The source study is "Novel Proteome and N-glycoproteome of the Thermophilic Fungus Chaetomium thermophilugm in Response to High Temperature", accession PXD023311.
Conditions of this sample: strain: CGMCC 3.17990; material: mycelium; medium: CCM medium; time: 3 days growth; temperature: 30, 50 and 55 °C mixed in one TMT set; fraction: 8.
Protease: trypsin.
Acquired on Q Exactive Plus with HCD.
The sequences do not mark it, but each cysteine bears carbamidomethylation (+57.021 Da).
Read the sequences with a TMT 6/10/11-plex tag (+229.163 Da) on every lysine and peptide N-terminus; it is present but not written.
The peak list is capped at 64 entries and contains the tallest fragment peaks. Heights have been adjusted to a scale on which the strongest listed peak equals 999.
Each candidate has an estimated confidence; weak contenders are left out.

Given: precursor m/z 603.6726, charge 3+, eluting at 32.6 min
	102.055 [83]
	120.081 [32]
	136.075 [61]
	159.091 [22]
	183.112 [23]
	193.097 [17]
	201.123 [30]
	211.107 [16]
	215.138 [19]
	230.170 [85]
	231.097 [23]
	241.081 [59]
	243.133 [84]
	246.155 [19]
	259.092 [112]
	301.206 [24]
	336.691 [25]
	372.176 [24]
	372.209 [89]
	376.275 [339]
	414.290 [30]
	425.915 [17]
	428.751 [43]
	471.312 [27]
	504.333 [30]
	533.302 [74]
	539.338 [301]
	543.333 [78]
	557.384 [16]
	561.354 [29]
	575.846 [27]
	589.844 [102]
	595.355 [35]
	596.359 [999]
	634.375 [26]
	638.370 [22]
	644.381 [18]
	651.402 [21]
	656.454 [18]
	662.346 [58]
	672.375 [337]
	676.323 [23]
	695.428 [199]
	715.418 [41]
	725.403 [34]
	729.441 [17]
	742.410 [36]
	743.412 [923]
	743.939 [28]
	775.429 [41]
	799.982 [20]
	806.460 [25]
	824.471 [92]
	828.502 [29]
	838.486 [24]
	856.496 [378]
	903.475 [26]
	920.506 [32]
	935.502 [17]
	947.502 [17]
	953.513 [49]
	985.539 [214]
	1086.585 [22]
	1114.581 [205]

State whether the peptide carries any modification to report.
No, nothing to report.

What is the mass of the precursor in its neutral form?
1807.996 Da, calculated as (m/z − 1.00728) × 3.

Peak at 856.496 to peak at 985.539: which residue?
A difference of 129.043 is observed; it matches glutamate (E), residue mass 129.043.

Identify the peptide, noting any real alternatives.
ALEEALEEVGYK (prob. 99%)

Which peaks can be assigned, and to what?
596.359  y3
743.412  b5
856.496  b6
376.275  y1
672.375  b4
539.338  y2
985.539  b7
1114.581  b8
695.428  y4
259.092  internal-EE
824.471  y5
230.170  tag ion
243.133  internal-LE
102.055  immonium E
543.333  b3
136.075  immonium Y
241.081  internal-EE-H2O
953.513  y6
715.418  a5
725.403  b5-H2O
414.290  b2
828.502  a6
806.460  y5-H2O
301.206  b1
372.176  internal-LEE
838.486  b6-H2O
231.097  internal-EE-CO
1086.585  a8
215.138  internal-LE-CO
644.381  a4
935.502  y6-H2O

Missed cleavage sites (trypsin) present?
No missed sites.

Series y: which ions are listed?
y1, y2, y3, y4, y5 and y6.